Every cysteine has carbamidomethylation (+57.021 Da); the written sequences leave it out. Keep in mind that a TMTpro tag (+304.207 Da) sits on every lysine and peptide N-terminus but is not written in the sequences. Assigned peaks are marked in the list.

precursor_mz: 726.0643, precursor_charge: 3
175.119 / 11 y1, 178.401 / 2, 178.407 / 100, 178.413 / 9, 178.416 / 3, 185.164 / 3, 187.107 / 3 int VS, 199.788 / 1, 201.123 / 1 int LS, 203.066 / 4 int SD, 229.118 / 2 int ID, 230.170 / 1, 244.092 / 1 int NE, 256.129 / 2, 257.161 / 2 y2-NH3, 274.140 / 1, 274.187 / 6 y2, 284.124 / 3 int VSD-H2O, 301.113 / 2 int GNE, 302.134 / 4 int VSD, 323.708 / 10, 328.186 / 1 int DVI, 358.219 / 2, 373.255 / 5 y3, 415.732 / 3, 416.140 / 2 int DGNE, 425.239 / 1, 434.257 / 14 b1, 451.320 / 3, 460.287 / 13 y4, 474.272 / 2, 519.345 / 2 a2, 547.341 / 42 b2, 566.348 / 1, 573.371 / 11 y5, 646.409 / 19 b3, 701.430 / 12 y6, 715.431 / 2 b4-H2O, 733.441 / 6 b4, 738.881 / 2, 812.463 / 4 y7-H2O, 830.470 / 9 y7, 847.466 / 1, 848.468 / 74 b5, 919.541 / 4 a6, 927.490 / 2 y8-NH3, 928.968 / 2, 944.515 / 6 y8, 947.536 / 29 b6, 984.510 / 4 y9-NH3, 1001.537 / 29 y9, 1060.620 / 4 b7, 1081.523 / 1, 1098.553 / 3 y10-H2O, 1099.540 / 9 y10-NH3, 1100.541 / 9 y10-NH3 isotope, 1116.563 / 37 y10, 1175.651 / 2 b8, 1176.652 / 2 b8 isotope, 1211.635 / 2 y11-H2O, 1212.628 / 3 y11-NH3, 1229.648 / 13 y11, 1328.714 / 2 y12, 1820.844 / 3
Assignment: EIVSDVIDGNEQLSVVR (99%)
Modifications: only the fixed ones
Precursor error: +0.1 ppm
Bond coverage: 16 of 16
Protein match: Echinoderm microtubule-associated protein-like 3 (EML3, Q32P44)
Taxon: Homo sapiens
Observed mass: 2175.171 Da
Order not fixed by the main ion series: none

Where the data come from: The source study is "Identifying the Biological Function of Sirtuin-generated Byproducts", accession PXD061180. The sample comes from Homo sapiens. Conditions of this sample: strain: HCT116; material: cell lysate; extract: soluble fraction after 48-58 °C heat gradient; multiplexed treatments: water control, O-acetyl-ADP-ribose, ADP-ribose, nicotinamide, NAD, AMP (1 mM each). Proteins were cut into peptides with trypsin. Instrument: Orbitrap Fusion Lumos, HCD.